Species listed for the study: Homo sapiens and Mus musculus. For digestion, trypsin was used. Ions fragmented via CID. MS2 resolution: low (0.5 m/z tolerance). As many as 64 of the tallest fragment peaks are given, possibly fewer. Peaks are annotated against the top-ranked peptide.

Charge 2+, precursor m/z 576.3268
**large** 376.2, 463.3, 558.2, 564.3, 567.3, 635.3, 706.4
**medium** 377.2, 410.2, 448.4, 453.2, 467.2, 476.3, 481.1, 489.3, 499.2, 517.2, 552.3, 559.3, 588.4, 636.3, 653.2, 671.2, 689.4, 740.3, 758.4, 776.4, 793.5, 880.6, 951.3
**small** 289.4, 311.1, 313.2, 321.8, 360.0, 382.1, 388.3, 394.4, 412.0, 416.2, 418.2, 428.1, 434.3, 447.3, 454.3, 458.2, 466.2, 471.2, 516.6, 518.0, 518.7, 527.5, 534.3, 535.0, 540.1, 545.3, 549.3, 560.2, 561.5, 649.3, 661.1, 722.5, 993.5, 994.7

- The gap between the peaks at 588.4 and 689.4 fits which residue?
  The peaks are 101.0 apart, matching threonine (T) with residue mass 101.0.

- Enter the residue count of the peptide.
  Residues: 10.

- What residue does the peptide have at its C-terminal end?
  K = lysine.

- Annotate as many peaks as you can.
  y1 376.2; y1 iso1 377.2; a5 418.2; b5-18 428.1; y2 463.3; y8^2 476.3; b6-18 499.2; b6 517.2; y3 564.3; parent-18^2 567.3; b7 588.4; y4 635.3; y4 iso1 636.3; b8-18 671.2; b8 689.4; y5 706.4; b9-18 758.4; y6 793.5; y7 880.6

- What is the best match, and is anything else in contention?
  VTASSAATSK[TMT6plex]
P(correct): 99%
Not ruled out: none

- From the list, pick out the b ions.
  b6, b7 and b8.

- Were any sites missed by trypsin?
  Missed sites: 0.